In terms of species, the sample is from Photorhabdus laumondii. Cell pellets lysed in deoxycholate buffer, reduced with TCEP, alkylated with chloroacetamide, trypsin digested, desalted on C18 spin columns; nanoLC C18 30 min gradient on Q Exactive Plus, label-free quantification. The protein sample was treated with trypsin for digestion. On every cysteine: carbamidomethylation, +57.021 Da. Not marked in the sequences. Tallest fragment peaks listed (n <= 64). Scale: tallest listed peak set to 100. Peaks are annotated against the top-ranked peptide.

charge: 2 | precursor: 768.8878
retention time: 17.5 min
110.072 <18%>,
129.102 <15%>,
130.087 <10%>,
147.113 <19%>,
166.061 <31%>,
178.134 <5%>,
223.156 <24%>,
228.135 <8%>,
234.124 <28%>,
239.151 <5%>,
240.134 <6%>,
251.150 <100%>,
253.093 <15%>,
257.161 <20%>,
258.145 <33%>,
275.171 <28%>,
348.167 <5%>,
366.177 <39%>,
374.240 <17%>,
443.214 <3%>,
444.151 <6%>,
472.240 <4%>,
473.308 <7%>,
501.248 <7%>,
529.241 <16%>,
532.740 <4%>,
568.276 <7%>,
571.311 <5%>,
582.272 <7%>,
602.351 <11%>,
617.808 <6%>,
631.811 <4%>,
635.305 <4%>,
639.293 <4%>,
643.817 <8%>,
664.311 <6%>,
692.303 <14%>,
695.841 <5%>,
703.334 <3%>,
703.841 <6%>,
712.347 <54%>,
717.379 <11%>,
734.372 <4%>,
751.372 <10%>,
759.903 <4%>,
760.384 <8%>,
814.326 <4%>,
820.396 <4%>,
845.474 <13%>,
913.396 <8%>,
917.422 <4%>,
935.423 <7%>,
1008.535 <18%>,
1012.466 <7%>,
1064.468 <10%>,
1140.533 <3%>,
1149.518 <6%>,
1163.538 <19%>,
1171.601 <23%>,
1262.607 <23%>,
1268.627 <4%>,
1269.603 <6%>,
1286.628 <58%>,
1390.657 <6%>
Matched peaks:
y1 +K	147.113
y2 +Q	275.171
y3 +V	374.240
y4 +V	473.308
y5 +E	602.351
y6 +D	717.379
y7 +K	845.474
y8 +Y	1008.535
y9 +Y	1171.601
y10 +D	1286.628
y10++	643.817
y11++ +H	712.347
b2 +LH	251.150
b3 +D	366.177
b4 +Y	529.241
b5 +Y	692.303
b6 +K	820.396
b7 +D	935.423
b8 +E	1064.468
b8++	532.740
b9 +V	1163.538
b9++	582.272
b10 +V	1262.607
b10++	631.811
b11 +Q	1390.657
b11++	695.841
y1-H2O	129.102
y1-NH3	130.087
y2-H2O	257.161
y2-NH3	258.145
y10-H2O	1268.627
y10-NH3	1269.603
y10-NH3++	635.305
y11-H2O++	703.334
b3-H2O	348.167
b7-H2O	917.422
a2	223.156
a4	501.248
a5	664.311
int(VQ)	228.135
int(HD)	253.093
int(DEVV)	443.214
int(KDEV)	472.240
imm H	110.072
Best hit: LHDYYKDEVVQK
Estimated confidence: 99%
Modified residues: none | Calculated monoisotopic mass: 1535.7620 Da | Precursor error: -0.6 ppm | Matched intensity: 81% | Cleavages seen: 11 of 11 | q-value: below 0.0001 | Source protein: Large ribosomal subunit protein uL5 (rplE, Q7MYG3)